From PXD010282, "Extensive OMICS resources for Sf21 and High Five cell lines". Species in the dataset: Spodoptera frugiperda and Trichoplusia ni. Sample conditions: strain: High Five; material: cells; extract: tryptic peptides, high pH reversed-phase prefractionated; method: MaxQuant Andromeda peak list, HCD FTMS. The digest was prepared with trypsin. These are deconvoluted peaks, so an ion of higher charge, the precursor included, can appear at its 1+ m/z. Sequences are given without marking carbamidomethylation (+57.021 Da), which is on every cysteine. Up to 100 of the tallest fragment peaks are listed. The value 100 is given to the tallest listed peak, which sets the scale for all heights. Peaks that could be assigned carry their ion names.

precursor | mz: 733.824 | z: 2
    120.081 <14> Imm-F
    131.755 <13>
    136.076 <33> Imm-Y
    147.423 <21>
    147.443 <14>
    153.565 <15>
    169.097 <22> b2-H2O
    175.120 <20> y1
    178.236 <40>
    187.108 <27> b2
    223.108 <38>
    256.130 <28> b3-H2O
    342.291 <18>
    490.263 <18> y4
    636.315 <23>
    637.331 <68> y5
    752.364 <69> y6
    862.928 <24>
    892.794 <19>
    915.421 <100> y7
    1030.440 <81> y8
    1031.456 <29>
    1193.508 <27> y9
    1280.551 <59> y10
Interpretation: VSSYDYDFSVER
Reliability: high
Other contenders: none close
Modifications: none
Calculated mass: 1465.6361 Da
Share of listed intensity explained: 69%
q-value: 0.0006
From protein: Uncharacterized protein LOC113502047 (LOC113502047, A0A7E5WEU7)
Organism: Trichoplusia ni
Cleavage: one end was not made by the enzyme